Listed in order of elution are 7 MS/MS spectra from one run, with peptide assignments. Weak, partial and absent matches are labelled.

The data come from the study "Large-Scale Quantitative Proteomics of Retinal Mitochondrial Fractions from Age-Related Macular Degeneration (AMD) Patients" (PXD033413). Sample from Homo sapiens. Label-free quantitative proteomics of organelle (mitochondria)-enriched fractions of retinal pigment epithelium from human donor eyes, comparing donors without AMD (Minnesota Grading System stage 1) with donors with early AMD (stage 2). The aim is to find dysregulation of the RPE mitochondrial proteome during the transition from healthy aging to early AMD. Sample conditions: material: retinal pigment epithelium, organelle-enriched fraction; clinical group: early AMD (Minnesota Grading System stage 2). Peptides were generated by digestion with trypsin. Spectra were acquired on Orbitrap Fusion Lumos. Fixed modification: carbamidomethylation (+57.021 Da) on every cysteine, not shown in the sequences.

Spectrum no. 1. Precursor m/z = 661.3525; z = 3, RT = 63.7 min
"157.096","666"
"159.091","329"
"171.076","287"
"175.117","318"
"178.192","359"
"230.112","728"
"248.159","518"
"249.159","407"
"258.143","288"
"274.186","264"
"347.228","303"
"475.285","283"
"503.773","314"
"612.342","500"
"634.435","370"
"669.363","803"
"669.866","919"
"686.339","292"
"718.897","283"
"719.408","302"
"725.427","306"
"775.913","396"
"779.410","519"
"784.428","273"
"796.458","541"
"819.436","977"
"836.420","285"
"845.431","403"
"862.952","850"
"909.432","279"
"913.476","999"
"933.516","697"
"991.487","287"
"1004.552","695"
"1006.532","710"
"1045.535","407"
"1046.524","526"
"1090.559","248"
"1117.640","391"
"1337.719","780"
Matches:
1. GVTSSNVGYLAHAIHQVTK | 99%
Chemical formula: C87H140N26O27; Backbone bonds with an ion: 15 of 18; Species: Homo sapiens; Termini: one end was not made by the enzyme; Order taken from the database: G1-V2, G8-Y9, T18-K19
Peaks accounted for:
248.159: y2+
347.228: y3+
475.285: y4+
612.342: y5+
725.427: y6+
796.458: y7+
933.516: y8+
1004.552: y9+
1117.640: y10+
1337.719: y12+
669.363: y12++
718.897: y13++
775.913: y14++
819.436: y15++
862.952: y16++
913.476: y17++
157.096: b2+
258.143: b3+
669.866: y12++ iso1

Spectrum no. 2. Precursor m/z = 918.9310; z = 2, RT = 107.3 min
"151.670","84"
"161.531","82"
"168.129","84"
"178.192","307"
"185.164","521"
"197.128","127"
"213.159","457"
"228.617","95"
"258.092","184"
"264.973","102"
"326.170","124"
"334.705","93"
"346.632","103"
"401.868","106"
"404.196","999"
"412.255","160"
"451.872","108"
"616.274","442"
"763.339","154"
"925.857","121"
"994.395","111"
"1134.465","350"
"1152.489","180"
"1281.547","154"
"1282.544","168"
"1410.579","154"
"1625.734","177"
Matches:
1. IVITEFGT[Dehydrated]CAFPDPCK | 85%
2. another sequence or form | 15%
Chemical formula: C83H125N19O24S2; Backbone bonds with an ion: 7 of 15; Species: Homo sapiens; Order taken from the database: I1-V2, I3-T4, G7-A10, P12-D13, P14-K16
Peaks accounted for:
404.196: y3+
616.274: y5+
763.339: y6+
1134.465: y10+
1281.547: y11+
1410.579: y12+
213.159: b2+
185.164: a2+
258.092: int PC
1282.544: y11+ iso1

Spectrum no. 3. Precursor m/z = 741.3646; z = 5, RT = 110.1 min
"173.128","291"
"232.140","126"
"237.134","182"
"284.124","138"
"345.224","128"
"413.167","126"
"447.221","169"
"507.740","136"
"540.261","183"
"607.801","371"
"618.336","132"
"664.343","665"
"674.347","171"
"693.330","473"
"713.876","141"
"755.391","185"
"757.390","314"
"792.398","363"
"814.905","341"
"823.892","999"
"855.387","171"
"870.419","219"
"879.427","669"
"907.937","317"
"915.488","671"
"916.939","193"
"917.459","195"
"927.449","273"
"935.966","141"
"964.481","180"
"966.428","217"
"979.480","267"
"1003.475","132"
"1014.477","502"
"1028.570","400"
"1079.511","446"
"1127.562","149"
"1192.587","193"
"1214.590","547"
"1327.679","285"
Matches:
1. HVGDLGNVTADKD[Dehydrated]GVADVSIEDSVISLSGDHCIIGR | 40%
2. HVGDLGNVTADKDGVAD[Dehydrated]VSIEDSVISLSGDHCIIGR | 40%
3. another sequence or form | 20%
Too few site-determining ions to place the modification firmly.
Peaks accounted for for the first candidate:
232.140: y2+
345.224: y3+
618.336: y5+
755.391: y6+
870.419: y7+
927.449: y8+
1014.477: y9+
507.740: y9++
1127.562: y10+
1214.590: y11+
607.801: y11++
1327.679: y12+
664.343: y12++
713.876: y13++
757.390: y14++
814.905: y15++
879.427: y16++
935.966: y17++
979.480: y18++
237.134: b2+
693.330: b7+
792.398: b8+
447.221: b9++
964.481: b10+
1079.511: b11+
540.261: b11++
823.892: b17++
916.939: b19++
907.937: b19-H2O++

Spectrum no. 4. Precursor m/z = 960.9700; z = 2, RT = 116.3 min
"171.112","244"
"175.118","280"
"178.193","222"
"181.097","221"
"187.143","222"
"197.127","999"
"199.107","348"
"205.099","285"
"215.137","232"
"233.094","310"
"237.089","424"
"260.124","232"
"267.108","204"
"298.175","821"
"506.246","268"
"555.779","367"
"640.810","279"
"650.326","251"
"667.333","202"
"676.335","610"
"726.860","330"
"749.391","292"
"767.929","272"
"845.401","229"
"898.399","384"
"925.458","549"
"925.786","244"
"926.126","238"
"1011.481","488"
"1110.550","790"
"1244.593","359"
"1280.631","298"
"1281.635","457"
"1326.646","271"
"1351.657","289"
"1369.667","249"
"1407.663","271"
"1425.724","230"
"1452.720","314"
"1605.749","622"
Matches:
1. LTTPTYGDLNHLVSATMS | 90%
Chemical formula: C83H133N21O29S; Backbone bonds with an ion: 7 of 17; Termini: one end was not made by the enzyme; Order taken from the database: L1-T2, P4-T5, G7-L12, S14-T16, M17-S18
Peaks accounted for:
237.089: y2+
1244.593: y12+
1407.663: y13+
1605.749: y15+
215.137: b2+
1326.646: b12+
1425.724: b13+
845.401: y16-NH3++
197.127: b2-H2O+
298.175: b3-H2O+
187.143: a2+
260.124: int SAT

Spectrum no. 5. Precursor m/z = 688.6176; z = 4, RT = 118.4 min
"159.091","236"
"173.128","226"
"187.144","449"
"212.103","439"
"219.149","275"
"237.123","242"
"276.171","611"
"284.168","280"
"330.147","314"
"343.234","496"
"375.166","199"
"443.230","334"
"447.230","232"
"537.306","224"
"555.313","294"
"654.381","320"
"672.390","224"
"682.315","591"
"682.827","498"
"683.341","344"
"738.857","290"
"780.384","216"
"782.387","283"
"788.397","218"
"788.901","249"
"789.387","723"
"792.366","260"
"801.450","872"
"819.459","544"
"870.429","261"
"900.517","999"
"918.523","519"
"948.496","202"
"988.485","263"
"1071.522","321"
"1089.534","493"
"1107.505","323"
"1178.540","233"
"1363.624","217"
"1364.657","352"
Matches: not identified

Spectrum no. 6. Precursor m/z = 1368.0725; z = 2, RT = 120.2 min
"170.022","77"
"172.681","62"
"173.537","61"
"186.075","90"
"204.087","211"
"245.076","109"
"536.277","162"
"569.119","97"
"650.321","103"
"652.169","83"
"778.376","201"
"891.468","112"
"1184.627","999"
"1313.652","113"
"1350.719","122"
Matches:
1. EDWDEEMDGEWEPPVIQNPEYK | 90%
Chemical formula: C121H167N27O44S; Backbone bonds with an ion: 7 of 21; Species: Homo sapiens; Termini: one end was not made by the enzyme; Order taken from the database: E1-D2, W3-W11, P13-V15, P19-K22
Peaks accounted for:
536.277: y4+
650.321: y5+
778.376: y6+
891.468: y7+
1184.627: y10+
1313.652: y11+
245.076: b2+

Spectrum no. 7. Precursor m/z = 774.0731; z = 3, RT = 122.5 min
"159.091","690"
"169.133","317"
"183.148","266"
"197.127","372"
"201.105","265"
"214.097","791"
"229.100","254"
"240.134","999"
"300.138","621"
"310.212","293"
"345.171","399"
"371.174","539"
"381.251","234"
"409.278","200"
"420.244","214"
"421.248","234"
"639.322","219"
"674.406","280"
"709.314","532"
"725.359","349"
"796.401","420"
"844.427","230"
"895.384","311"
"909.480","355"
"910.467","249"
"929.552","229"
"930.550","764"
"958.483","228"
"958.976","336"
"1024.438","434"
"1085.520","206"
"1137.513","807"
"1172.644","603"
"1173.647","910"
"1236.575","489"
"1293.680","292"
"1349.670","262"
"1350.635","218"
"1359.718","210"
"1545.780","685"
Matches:
1. VPIAVCEKEPSSIIAFALSCK as its M+1 isotope | 90%
Chemical formula: C103H171N25O31S2; Backbone bonds with an ion: 7 of 20; Species: Homo sapiens; Order taken from the database: V1-P2, V5-E9, P10-I13, F16-K21
Peaks accounted for:
725.359: y6+
796.401: y7+
909.480: y8+
1293.680: y12+
197.127: b2+
310.212: b3+
381.251: b4+
169.133: a2+